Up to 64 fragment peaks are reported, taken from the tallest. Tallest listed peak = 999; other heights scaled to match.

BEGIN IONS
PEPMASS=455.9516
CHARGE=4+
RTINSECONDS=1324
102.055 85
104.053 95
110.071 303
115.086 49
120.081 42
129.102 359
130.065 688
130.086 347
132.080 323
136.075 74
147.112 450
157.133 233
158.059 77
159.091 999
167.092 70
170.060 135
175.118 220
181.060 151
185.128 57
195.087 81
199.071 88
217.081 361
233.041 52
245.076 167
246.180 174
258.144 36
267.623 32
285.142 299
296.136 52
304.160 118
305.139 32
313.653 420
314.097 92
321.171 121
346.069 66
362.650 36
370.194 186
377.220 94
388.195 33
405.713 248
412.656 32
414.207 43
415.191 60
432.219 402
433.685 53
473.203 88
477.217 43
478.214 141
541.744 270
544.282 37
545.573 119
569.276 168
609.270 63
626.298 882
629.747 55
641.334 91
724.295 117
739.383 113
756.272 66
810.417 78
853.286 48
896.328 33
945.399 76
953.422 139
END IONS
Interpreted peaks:
y1	175.118
y2	304.160
y3	432.219
y4	569.276
y4 2+	285.142
y5	626.298
y5 2+	313.653
y6	739.383
y6 2+	370.194
y7	810.417
y7 2+	405.713
b2	245.076
y3-H2O	414.207
y3-NH3	415.191
y5-NH3	609.270
y5-NH3 2+	305.139
y9-NH3 2+	541.744
a2	217.081
int(AI-CO)	157.133
int(GH-CO)	167.092
int(AI)	185.128
int(GH)	195.087
int(CM(ox)VK)	478.214
immonium E	102.055
immonium M	104.053
immonium H	110.071
immonium W	159.091
Match: DECM(ox)VKWCAIGHQER, fair or DECMVKW(ox)CAIGHQER, speculative
The doubt is over which residue is modified.
Observed mass: 1819.777 Da

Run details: The study covers Homo sapiens and Mycobacterium tuberculosis H37Rv. Sample conditions: material: exhaled breath condensate; extract: total protein, trypsin digest. Proteins were subjected to digestion with trypsin. The spectra were recorded on Q Exactive HF-X.